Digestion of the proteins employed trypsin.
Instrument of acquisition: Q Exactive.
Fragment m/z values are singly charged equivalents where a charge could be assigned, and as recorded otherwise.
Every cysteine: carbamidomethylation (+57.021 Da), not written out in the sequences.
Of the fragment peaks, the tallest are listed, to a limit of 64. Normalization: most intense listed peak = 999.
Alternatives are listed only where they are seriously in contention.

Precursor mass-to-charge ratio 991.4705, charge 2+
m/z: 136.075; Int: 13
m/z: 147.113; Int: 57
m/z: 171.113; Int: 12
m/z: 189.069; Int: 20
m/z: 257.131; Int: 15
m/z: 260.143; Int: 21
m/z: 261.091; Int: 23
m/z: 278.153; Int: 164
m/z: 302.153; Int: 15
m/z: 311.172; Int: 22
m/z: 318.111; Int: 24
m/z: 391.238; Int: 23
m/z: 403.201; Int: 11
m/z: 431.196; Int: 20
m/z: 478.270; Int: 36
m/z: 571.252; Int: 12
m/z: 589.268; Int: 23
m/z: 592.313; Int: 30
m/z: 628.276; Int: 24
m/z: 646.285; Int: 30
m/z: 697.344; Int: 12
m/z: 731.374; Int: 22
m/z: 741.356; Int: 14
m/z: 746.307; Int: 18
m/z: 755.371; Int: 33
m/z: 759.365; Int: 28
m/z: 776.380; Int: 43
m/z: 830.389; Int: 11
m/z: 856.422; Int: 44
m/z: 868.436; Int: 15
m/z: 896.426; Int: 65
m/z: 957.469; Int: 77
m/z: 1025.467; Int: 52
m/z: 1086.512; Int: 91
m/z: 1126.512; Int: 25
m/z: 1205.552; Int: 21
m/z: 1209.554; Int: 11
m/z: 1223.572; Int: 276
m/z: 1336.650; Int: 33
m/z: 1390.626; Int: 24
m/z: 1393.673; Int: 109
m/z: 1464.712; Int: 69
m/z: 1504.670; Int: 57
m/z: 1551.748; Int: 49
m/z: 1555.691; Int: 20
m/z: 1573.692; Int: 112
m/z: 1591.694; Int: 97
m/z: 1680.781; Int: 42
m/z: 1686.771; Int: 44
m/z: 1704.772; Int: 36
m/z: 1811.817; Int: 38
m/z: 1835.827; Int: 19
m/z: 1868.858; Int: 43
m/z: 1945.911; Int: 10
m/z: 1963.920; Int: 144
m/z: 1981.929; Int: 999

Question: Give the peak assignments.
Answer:
y1 +K: 147.113
y2 +M: 278.153
y3 +I: 391.238
y4 +S: 478.270
y5 +N: 592.313
y6 +Y: 755.371
y7 +T: 856.422
y8 +T: 957.469
y9 +E: 1086.512
y10 +H: 1223.572
y11 +I: 1336.650
y12 +G: 1393.673
y12(2+): 697.344
y13 +A: 1464.712
y14 +S: 1551.748
y14(2+): 776.380
y15 +E: 1680.781
y16 +M: 1811.817
y17 +G: 1868.858
b2 +LG: 171.113
b3 +M: 302.153
b4 +E: 431.196
b6 +SA: 589.268
b7 +G: 646.285
b8 +I: 759.365
b9 +H: 896.426
b10 +E: 1025.467
b11 +T: 1126.512
b13 +TY: 1390.626
b14 +N: 1504.670
b15 +S: 1591.694
b16 +I: 1704.772
b17 +M: 1835.827
y2-H2O: 260.143
y10-H2O: 1205.552
b6-H2O: 571.252
b7-H2O: 628.276
b8-H2O: 741.356
b12-H2O: 1209.554
b15-H2O: 1573.692
b16-H2O: 1686.771
a4: 403.201
a8: 731.374
a9: 868.436
p: 1981.929
GM internal: 189.069
ME internal: 261.091
GME internal: 318.111
imm. Y: 136.075

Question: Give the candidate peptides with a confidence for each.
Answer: LGMESAGIHETTYNSIMK
Assignment confidence: very strong

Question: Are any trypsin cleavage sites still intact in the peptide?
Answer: None were missed.

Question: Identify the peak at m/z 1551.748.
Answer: Ion y14 is the peak at m/z 1551.748: the last 14 residues (SAGIHETTYNSIMK), charge 1+.